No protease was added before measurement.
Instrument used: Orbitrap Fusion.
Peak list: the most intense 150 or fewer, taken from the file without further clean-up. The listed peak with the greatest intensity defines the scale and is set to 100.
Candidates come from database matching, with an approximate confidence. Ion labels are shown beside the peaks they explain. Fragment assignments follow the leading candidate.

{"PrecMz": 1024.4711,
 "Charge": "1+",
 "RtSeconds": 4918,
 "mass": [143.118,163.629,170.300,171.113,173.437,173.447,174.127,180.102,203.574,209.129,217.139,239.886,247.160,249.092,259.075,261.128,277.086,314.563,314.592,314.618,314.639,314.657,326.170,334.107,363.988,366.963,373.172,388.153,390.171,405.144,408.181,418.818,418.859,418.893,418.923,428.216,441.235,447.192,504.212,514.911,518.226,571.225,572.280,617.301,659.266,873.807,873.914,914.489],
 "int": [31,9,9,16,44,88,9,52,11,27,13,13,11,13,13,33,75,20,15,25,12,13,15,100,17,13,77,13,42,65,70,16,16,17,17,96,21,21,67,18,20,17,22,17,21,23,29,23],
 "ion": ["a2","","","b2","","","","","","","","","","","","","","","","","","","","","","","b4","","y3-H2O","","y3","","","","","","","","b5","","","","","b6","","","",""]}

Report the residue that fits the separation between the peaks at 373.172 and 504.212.
Observed 131.040, residue mass 131.040, matched to methionine (M).

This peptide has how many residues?
It has 9 residues.

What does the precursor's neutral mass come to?
Taking the proton mass 1.00728 off the m/z and then multiplying by 1 gives 1023.464 Da.

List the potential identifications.
AVSDMIM(ox)EL
Estimated probability: 0.99
Next best: nothing close